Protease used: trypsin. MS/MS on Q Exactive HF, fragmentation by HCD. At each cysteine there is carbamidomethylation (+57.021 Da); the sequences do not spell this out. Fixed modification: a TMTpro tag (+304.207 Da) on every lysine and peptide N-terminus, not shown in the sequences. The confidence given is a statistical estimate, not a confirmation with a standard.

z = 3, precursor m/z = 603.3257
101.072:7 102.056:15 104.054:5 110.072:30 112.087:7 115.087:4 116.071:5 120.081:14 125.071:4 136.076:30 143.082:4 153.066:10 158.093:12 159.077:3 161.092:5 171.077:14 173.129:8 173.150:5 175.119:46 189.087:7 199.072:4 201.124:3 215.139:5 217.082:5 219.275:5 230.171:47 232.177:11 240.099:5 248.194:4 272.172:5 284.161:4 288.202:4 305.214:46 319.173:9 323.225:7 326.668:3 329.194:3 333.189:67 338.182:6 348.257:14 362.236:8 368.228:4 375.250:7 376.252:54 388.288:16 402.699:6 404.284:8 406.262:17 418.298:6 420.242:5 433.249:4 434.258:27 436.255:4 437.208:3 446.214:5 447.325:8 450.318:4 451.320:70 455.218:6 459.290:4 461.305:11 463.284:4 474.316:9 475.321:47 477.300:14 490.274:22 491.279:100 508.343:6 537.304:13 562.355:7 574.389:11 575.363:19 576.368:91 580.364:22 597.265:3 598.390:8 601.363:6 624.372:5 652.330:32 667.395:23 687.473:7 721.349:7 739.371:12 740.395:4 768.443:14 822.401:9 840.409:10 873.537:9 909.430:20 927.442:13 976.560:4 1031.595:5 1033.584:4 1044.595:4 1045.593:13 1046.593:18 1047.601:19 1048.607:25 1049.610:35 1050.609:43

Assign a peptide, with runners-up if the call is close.
TMDSTSLTSEK - 99%

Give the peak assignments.
102.06	immonium E
104.05	immonium M
305.21	tag ion
406.26	b1
451.32	y1
537.30	b2
562.36	y2-H2O
580.36	y2
652.33	b3
667.40	y3
721.35	b4-H2O
768.44	y4
822.40	b5-H2O
840.41	b5
909.43	b6-H2O
927.44	b6
Probable second peptide in the scan: GVLLADGTR (2+), giving y1 175.12, y3 333.19, b2 461.31, b3 574.39, b4 687.47, b6 873.54